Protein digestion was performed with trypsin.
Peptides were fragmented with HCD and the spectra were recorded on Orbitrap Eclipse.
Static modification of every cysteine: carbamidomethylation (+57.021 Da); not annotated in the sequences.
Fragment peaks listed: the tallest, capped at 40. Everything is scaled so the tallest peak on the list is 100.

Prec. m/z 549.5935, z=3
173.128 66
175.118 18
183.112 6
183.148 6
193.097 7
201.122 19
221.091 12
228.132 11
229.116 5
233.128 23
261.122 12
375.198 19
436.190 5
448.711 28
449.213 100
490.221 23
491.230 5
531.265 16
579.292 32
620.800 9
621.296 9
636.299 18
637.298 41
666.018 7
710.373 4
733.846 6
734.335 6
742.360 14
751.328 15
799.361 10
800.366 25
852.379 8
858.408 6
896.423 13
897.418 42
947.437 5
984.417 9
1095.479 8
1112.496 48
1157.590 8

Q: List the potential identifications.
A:
* YGSVKPYTNFDAER, firm, 99%

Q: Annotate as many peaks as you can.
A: y1 = 175.118, a2 = 193.097, b2 = 221.091, y3 = 375.198, y4 = 490.221, b10²⁺ = 579.292, y10²⁺ = 620.800, y10²⁺+i = 621.296, y5 = 637.298, y13-NH3²⁺ = 733.846, y13²⁺ = 742.360, y6 = 751.328, y7 = 852.379, y9-NH3 = 1095.479, y9 = 1112.496

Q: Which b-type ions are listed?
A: b2 and b10.